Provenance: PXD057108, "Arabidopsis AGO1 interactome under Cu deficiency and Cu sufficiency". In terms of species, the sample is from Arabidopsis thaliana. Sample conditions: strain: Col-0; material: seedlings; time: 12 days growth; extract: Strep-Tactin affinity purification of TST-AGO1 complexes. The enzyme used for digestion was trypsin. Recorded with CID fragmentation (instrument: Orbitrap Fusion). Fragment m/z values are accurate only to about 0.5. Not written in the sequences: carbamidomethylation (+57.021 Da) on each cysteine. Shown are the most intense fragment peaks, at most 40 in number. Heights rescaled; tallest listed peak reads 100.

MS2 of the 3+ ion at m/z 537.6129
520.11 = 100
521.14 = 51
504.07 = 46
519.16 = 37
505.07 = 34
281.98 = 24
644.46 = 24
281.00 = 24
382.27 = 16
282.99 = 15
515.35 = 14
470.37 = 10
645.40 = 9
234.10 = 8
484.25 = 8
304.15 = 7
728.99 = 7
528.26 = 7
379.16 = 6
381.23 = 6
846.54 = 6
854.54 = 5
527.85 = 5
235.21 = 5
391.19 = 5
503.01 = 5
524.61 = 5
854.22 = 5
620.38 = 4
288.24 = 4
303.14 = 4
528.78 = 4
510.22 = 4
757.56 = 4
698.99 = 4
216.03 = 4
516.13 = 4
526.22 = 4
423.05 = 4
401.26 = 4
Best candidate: SKYMSAGEIENILR [0.90]
Molecular formula: C69H115N19O23S | Calculated monoisotopic mass: 1609.8134 Da | Mass error: +2.2 ppm | Share of listed intensity explained: 16% | Cleavages seen: 8 of 13 | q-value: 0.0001 | Precursor neutral mass: 1609.817 Da | Order taken from the database: S1-K2, S5-E8, L13-R14
Annotated peaks: 288.24 [y2], 401.26 [y3], 515.35 [y4], 644.46 [y5], 757.56 [y6], 216.03 [b2], 379.16 [b3], 510.22 [b4], 854.54 [b8], 484.25 [b9 2+], 645.40 [y5 isotope]